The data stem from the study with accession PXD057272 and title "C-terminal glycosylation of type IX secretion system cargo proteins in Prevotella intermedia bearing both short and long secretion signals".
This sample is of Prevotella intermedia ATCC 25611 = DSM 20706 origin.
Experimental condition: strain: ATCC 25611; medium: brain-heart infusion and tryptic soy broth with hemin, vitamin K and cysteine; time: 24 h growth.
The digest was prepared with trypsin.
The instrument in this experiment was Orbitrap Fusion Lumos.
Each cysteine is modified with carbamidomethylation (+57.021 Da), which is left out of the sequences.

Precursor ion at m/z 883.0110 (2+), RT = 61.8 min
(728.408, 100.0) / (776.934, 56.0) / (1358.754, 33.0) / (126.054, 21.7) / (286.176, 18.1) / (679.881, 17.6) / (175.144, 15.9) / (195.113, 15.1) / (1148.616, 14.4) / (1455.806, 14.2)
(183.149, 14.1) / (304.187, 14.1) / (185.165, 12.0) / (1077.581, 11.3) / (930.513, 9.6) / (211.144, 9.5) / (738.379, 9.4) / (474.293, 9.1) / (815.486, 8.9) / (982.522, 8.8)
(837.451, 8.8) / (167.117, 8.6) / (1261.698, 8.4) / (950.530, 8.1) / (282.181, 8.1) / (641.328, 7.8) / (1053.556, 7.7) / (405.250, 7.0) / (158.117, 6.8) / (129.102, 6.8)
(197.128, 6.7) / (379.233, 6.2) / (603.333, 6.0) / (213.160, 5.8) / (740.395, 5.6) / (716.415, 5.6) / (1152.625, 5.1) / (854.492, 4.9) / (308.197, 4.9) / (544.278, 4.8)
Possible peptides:
  LVPPPLAFDVLEAVE[Methyl]K[Methyl]: 0.75
  LVPPPLAFDVLE[Methyl]AVE[Methyl]K: 0.05
  another sequence or form: 0.20
Protein match: Fructose-1,6-bisphosphate aldolase, class II (fba, A0A2A6ECV4)
Assigned peaks, assuming the first:
167.12 int PP-CO
183.15 int PL-CO
185.17 a2
195.11 int PP
197.13 int VP
211.14 int PL
213.16 b2
282.18 int PLA
286.18 y2-H2O
304.19 y2
308.20 int PPL
379.23 int PPLA
405.25 int PPPL
474.29 y4
544.28 int PLAFD
603.33 y5
641.33 int PPLAFD
679.88 y12^2+
716.42 y6
728.41 y13^2+
776.93 y14^2+
815.49 y7
930.51 y8
950.53 b9
1077.58 y9
1148.62 y10
1261.70 y11
1358.75 y12
1455.81 y13